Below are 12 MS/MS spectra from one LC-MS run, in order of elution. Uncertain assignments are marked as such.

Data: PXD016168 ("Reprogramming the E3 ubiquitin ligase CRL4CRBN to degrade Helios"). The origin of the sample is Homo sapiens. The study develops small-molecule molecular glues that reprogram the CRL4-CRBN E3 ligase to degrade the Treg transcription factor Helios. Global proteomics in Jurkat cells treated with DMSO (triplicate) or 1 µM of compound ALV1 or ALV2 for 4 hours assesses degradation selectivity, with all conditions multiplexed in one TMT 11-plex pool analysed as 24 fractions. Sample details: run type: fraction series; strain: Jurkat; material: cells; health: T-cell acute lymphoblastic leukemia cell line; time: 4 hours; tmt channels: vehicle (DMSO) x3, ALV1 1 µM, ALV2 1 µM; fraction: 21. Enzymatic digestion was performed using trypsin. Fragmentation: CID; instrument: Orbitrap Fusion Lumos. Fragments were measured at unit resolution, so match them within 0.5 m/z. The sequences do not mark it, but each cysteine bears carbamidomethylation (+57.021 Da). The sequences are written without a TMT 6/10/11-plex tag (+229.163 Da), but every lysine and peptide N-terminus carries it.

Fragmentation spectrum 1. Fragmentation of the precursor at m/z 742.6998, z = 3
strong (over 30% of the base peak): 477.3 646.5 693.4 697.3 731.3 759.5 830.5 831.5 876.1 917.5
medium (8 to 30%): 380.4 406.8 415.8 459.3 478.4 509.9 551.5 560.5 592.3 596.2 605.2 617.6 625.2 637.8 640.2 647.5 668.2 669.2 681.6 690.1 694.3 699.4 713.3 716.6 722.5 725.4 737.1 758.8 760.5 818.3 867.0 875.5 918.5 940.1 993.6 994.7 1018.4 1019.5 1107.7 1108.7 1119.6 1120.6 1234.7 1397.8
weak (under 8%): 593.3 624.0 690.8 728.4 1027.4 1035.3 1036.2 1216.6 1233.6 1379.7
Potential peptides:
  ESSLLAYNTTSHTDQSSR 0.99
Elemental formula: C89[13C]4H149N26[15N]O36
Cleavages seen: 8 of 17
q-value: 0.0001
Measured neutral mass: 2225.078 Da
Identified fragments: 477.3 = y4 | 592.3 = y5 +D | 693.4 = y6 +T | 917.5 = y8 +SH | 1018.4 = y9 +T | 509.9 = y9(2+) | 1119.6 = y10 +T | 560.5 = y10(2+) | 1233.6 = y11 +N | 759.5 = b5 | 993.6 = b7 +AY | 1107.7 = b8 +N | 605.2 = b9(2+) +T | 818.3 = b13(2+) | 875.5 = b14(2+) +D | 551.5 = y10-H2O(2+) | 1216.6 = y11-NH3 | 725.4 = y13-H2O(2+) | 415.8 = y7(2+) or b6(2+) | 459.3 = y4-H2O or y8(2+) | 646.5 = b4 or b10-H2O(2+) | 690.1 = b11-H2O(2+) or y12-H2O(2+) | 830.5 = b6 or y7 | 737.1 = precursor-H2O(3+) | 478.4 = y4 isotope | 694.3 = y6 isotope | 760.5 = b5 isotope | 918.5 = y8 isotope | 1019.5 = y9 isotope

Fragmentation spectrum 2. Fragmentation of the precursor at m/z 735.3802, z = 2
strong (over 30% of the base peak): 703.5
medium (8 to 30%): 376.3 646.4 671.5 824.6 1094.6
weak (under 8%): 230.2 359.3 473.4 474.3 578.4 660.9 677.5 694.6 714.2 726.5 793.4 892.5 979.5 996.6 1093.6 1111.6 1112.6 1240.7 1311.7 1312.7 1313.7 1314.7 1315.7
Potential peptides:
  EDGDFVSDK 0.99
Elemental formula: C58[13C]8H102N12[15N]2O23
Cleavages seen: 4 of 8
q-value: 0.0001
Measured neutral mass: 1468.746 Da
Identified fragments: 376.3 = y1 +K | 578.4 = y3 +SD | 824.6 = y5 +FV | 996.6 = y7 +GD | 646.4 = b4 | 892.5 = b6 +FV | 1094.6 = b8 +SD | 1093.6 = y8-H2O | 726.5 = precursor-H2O(2+)

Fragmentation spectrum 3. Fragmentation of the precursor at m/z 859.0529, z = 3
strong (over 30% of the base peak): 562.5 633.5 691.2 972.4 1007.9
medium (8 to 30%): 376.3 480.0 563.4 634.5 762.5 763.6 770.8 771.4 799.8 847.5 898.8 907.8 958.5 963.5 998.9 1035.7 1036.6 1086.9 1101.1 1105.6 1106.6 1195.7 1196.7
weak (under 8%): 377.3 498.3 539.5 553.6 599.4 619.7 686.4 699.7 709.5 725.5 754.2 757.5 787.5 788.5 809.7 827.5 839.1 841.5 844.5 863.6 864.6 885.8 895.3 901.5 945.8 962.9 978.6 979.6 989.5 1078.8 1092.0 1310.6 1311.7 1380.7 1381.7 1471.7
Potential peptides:
  MHTSTGGGFCDCGDTEAWK 0.99
Elemental formula: C102[13C]8H165N27[15N]2O36S3
Cleavages seen: 17 of 18
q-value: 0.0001
Measured neutral mass: 2574.137 Da
Identified fragments: 376.3 = y1 +K | 562.5 = y2 +W | 762.5 = y4 +EA | 863.6 = y5 +T | 978.6 = y6 +D | 1035.7 = y7 +G | 1195.7 = y8 +C | 1310.6 = y9 +D | 809.7 = y11(2+) +FC | 945.8 = y15(2+) | 498.3 = b2 +MH | 599.4 = b3 +T | 686.4 = b4 +S | 787.5 = b5 +T | 844.5 = b6 +G | 901.5 = b7 +G | 958.5 = b8 +G | 480.0 = b8(2+) | 1105.6 = b9 +F | 1380.7 = b11 +CD | 691.2 = b11(2+) | 770.8 = b12(2+) +C | 799.8 = b13(2+) +G | 907.8 = b15(2+) +DT | 972.4 = b16(2+) +E | 633.5 = y3 or b10(2+) | 377.3 = y1 isotope | 563.4 = y2 isotope | 763.6 = y4 isotope | 788.5 = b5 isotope | 979.6 = y6 isotope | 1036.6 = y7 isotope | 1106.6 = b9 isotope | 1196.7 = y8 isotope | 1311.7 = y9 isotope

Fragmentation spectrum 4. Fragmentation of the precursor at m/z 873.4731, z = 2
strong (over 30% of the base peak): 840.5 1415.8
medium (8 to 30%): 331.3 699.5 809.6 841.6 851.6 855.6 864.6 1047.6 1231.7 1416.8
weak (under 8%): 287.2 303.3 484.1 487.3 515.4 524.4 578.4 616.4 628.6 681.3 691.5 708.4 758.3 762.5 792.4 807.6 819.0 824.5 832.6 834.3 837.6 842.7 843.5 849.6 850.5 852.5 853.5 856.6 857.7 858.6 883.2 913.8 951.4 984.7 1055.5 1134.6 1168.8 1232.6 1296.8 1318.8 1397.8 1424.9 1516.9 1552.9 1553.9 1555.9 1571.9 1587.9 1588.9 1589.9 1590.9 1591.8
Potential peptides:
  TPSPSPSTALQQFR 0.99
Elemental formula: C74[13C]4H125N20[15N]O24
Cleavages seen: 11 of 13
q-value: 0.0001
Measured neutral mass: 1744.932 Da
Identified fragments: 578.4 = y4 | 691.5 = y5 +L | 762.5 = y6 +A | 1047.6 = y9 +PST | 524.4 = y9(2+) | 1134.6 = y10 +S | 1231.7 = y11 +P | 616.4 = y11(2+) | 1318.8 = y12 +S | 1415.8 = y13 +P | 708.4 = y13(2+) | 331.3 = b1 +T | 515.4 = b3 +PS | 699.5 = b5 +PS | 984.7 = b8 +PST | 1055.5 = b9 +A | 1168.8 = b10 +L | 1296.8 = b11 +Q | 1424.9 = b12 +Q | 1571.9 = b13 +F | 1397.8 = y13-H2O | 303.3 = a1 | 487.3 = a3 | 855.6 = a7 | 864.6 = precursor-H2O(2+) | 1232.6 = y11 isotope | 1416.8 = y13 isotope

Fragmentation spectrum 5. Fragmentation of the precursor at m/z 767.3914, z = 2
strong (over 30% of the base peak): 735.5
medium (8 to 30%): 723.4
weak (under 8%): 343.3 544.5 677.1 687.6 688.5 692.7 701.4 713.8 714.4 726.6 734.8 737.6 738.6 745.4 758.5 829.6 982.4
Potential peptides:
  SQFAYCM(ox)LIR 0.60
Measured neutral mass: 1532.768 Da
Identified fragments: -

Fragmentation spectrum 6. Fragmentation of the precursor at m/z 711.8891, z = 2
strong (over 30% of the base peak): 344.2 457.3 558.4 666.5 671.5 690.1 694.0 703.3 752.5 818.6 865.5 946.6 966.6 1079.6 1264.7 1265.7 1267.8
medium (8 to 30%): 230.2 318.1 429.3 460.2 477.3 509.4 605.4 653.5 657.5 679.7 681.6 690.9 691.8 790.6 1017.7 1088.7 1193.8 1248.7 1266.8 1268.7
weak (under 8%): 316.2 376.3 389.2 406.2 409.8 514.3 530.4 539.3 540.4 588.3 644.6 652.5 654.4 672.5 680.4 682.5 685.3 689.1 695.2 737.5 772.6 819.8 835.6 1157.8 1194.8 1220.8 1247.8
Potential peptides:
  NLTLFQAACR 0.99
Elemental formula: C59[13C]4H104N17[15N]O17S
Cleavages seen: 9 of 9
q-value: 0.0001
Measured neutral mass: 1421.764 Da
Identified fragments: 406.2 = y3 +ACR | 477.3 = y4 +A | 605.4 = y5 +Q | 752.5 = y6 +F | 865.5 = y7 +L | 966.6 = y8 +T | 1079.6 = y9 +L | 344.2 = b1 +N | 457.3 = b2 +L | 558.4 = b3 +T | 671.5 = b4 +L | 818.6 = b5 +F | 946.6 = b6 +Q | 1017.7 = b7 +A | 1088.7 = b8 +A | 1248.7 = b9 +C | 318.1 = y2-NH3 | 389.2 = y3-NH3 | 460.2 = y4-NH3 | 588.3 = y5-NH3 | 653.5 = b4-H2O | 316.2 = a1 | 429.3 = a2 | 530.4 = a3 | 790.6 = a5 | 1220.8 = a9 | 703.3 = precursor-H2O(2+) | 672.5 = b4 isotope

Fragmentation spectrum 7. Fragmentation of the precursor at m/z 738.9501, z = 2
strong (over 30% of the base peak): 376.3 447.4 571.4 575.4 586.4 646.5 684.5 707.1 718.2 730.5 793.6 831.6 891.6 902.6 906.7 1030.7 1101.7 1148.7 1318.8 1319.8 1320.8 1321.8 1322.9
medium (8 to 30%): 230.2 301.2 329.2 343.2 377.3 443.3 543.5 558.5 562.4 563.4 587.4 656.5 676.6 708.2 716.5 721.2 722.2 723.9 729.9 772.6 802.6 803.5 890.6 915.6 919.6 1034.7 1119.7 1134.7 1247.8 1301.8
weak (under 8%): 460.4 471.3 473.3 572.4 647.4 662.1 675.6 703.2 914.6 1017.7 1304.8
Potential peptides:
  VNQLFAQAK 0.99
Elemental formula: C62[13C]8H115N15[15N]2O17
Cleavages seen: 8 of 8
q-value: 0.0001
Measured neutral mass: 1475.886 Da
Identified fragments: 376.3 = y1 +K | 447.4 = y2 +A | 575.4 = y3 +Q | 646.5 = y4 +A | 793.6 = y5 +F | 906.7 = y6 +L | 1034.7 = y7 +Q | 1148.7 = y8 +N | 329.2 = b1 +V | 443.3 = b2 +N | 571.4 = b3 +Q | 684.5 = b4 +L | 831.6 = b5 +F | 902.6 = b6 +A | 1030.7 = b7 +Q | 1101.7 = b8 +A | 1017.7 = y7-NH3 | 301.2 = a1 | 543.5 = a3 | 656.5 = a4 | 803.5 = a5 | 729.9 = precursor-H2O(2+) | 377.3 = y1 isotope | 572.4 = b3 isotope | 647.4 = y4 isotope

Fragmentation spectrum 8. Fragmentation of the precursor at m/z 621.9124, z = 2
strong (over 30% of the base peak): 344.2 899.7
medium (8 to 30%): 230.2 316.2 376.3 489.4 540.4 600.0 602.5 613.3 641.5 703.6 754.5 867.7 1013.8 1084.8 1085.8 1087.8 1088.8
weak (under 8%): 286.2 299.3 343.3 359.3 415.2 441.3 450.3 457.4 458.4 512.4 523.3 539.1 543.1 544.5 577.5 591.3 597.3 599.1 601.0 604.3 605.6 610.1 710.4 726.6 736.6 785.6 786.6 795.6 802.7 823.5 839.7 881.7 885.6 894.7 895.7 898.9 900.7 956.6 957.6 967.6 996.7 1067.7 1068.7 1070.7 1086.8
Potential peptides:
  NPVTLLK 0.99
Elemental formula: C52[13C]8H105N11[15N]2O14
Cleavages seen: 6 of 6
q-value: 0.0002
Measured neutral mass: 1241.810 Da
Identified fragments: 376.3 = y1 +K | 489.4 = y2 +L | 602.5 = y3 +L | 703.6 = y4 +T | 802.7 = y5 +V | 899.7 = y6 +P | 344.2 = b1 +N | 441.3 = b2 +P | 540.4 = b3 +V | 641.5 = b4 +T | 754.5 = b5 +L | 867.7 = b6 +L | 343.3 = y4-H2O(2+) | 881.7 = y6-H2O | 736.6 = b5-H2O | 316.2 = a1 | 512.4 = a3 | 900.7 = y6 isotope

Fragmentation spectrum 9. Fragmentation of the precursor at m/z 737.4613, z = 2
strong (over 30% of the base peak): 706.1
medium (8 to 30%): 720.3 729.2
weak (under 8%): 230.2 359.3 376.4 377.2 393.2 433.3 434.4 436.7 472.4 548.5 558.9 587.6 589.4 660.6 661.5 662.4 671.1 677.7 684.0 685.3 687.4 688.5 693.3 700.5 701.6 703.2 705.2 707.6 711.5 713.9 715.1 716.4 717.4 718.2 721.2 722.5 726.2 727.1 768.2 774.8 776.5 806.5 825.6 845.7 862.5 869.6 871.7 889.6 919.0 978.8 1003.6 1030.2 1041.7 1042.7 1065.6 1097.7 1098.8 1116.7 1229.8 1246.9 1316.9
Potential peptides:
  M(ox)PLLLIDGK 0.90
Elemental formula: C62[13C]8H122N12[15N]2O17S
Cleavages seen: 4 of 8
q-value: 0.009
Measured neutral mass: 1472.908 Da
Identified fragments: 376.4 = y1 +K | 433.3 = y2 +G | 1097.7 = y8 | 377.2 = b1 +M(ox) | 700.5 = b4 +PLL | 1041.7 = b7 +LID | 1098.8 = b8 +G | 359.3 = y1-NH3 | 434.4 = y2 isotope

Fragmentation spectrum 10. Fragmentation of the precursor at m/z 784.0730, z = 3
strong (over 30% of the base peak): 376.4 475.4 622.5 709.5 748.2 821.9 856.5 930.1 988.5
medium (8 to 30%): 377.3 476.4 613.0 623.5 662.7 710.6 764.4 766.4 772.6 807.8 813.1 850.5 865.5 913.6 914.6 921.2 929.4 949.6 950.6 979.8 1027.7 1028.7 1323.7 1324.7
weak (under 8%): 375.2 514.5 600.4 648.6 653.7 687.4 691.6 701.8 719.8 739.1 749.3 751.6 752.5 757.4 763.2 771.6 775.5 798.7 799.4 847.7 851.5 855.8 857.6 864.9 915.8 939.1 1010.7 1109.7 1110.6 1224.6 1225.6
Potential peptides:
  ANGQSYVCDVNGFSFVK 0.90
Elemental formula: C99[13C]8H162N24[15N]2O31S
Cleavages seen: 12 of 16
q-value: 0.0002
Measured neutral mass: 2349.197 Da
Identified fragments: 376.4 = y1 +K | 475.4 = y2 +V | 622.5 = y3 +F | 709.5 = y4 +S | 856.5 = y5 +F | 913.6 = y6 +G | 1027.7 = y7 +N | 514.5 = y7(2+) | 600.4 = b4 | 687.4 = b5 +S | 850.5 = b6 +Y | 949.6 = b7 +V | 1224.6 = b9 +CD | 613.0 = b9(2+) | 1323.7 = b10 +V | 662.7 = b10(2+) | 748.2 = b12(2+) +NG | 864.9 = b14(2+) +FS | 691.6 = y4-H2O | 1010.7 = y7-NH3 | 929.4 = b15-H2O(2+) | 377.3 = y1 isotope | 476.4 = y2 isotope | 623.5 = y3 isotope | 851.5 = b6 isotope | 857.6 = y5 isotope | 950.6 = b7 isotope | 1028.7 = y7 isotope | 1225.6 = b9 isotope

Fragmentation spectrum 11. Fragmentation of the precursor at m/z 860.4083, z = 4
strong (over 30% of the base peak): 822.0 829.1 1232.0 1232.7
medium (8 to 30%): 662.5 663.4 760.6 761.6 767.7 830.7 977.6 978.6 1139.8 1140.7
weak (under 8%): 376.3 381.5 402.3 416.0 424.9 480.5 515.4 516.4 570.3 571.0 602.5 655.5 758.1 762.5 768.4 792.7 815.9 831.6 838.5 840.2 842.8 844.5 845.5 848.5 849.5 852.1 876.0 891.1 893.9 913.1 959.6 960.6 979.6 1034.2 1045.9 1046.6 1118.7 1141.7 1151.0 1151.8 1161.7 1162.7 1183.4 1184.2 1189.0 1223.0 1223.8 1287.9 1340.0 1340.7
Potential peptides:
  GDIFVSEPSPDLEAHEHPLPCDQMFWR 0.90
Elemental formula: C151[13C]4H225N38[15N]O46S2
Cleavages seen: 7 of 26
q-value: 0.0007
Measured neutral mass: 3437.604 Da
Identified fragments: 570.3 = y8(2+) | 1139.8 = y18(2+) | 1232.0 = y20(2+) +PS | 402.3 = b2 +GD | 515.4 = b3 +I | 662.5 = b4 +F | 848.5 = b6 +VS | 977.6 = b7 +E | 1161.7 = b9 +PS | 767.7 = b19(3+) | 959.6 = b7-H2O | 516.4 = b3 isotope | 663.4 = b4 isotope | 978.6 = b7 isotope

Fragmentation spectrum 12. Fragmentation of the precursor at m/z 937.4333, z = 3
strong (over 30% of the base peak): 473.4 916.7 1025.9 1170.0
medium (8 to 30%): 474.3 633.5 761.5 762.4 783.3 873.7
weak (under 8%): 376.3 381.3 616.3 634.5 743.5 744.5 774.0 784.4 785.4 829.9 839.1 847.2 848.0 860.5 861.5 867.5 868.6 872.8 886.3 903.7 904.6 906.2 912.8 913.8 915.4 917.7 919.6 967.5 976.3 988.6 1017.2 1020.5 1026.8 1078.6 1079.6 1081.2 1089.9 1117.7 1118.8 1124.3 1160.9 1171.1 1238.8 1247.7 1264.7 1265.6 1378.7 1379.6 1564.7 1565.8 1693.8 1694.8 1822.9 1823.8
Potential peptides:
  DM(ox)EYFFGENWEEQVQCPK 0.99
Elemental formula: C120[13C]8H182N26[15N]2O39S2
Cleavages seen: 11 of 17
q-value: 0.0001
Measured neutral mass: 2809.278 Da
Identified fragments: 376.3 = y1 +K | 473.4 = y2 +P | 633.5 = y3 +C | 761.5 = y4 +Q | 381.3 = y4(2+) | 860.5 = y5 +V | 988.6 = y6 +Q | 1117.7 = y7 +E | 1078.6 = b6 | 1264.7 = b8 +GE | 1378.7 = b9 +N | 1564.7 = b10 +W | 783.3 = b10(2+) | 1693.8 = b11 +E | 1822.9 = b12 +E | 1025.9 = b14(2+) +QV | 743.5 = y4-H2O | 744.5 = y4-NH3 | 474.3 = y2 isotope | 634.5 = y3 isotope | 762.4 = y4 isotope | 861.5 = y5 isotope | 1079.6 = b6 isotope